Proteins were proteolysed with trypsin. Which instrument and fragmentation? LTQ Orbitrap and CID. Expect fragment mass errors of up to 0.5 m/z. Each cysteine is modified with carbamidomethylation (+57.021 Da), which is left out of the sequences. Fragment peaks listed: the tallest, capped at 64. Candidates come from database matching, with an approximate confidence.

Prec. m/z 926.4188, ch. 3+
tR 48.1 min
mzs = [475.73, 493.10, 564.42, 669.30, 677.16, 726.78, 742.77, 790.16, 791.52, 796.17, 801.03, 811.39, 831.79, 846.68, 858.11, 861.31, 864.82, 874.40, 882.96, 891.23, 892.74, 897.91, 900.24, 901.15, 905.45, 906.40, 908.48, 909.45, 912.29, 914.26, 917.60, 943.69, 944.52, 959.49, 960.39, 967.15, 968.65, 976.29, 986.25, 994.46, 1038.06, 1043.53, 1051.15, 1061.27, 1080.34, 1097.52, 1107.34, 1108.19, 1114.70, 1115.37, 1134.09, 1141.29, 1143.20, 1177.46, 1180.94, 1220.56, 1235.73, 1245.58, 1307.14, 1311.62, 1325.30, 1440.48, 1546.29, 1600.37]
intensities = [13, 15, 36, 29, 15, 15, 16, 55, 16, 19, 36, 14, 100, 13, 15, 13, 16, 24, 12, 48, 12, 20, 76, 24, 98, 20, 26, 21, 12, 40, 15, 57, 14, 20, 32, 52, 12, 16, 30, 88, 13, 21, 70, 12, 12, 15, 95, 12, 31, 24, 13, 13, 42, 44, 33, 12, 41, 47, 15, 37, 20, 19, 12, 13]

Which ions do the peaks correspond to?
493.10 [y4]; 967.15 [y8]; 1080.34 [y9 +I]; 1177.46 [y10 +P]; 669.30 [y11++ +C]; 726.78 [y12++ +D]; 831.79 [y14++ +PL]; 900.24 [y15++ +H]; 943.69 [y16++ +S]; 994.46 [y17++ +T]; 1051.15 [y18++ +L]; 1180.94 [y20++ +FL]; 1245.58 [y21++ +E]; 677.16 [b6]; 891.23 [b8 +LT]; 1115.37 [b10 +SH]; 1440.48 [b13 +PLD]; 801.03 [b14++ +C]; 1043.53 [b18++]; 1143.20 [b20++ +QA]; 1235.73 [b22++ +GE]; 960.39 [b9-H2O]; 1097.52 [b10-H2O]; 1134.09 [b20-H2O++]; 1307.14 [b23-H2O++]; 564.42 [y5 or b5]; 790.16 [b7 or y7-NH3]; 874.40 [y22+++ or b8-NH3]; 1107.34 [y19++ or b19++]

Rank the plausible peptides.
GVMEFLLTSHPLDCPICDQAGECK
Reliability: 0.99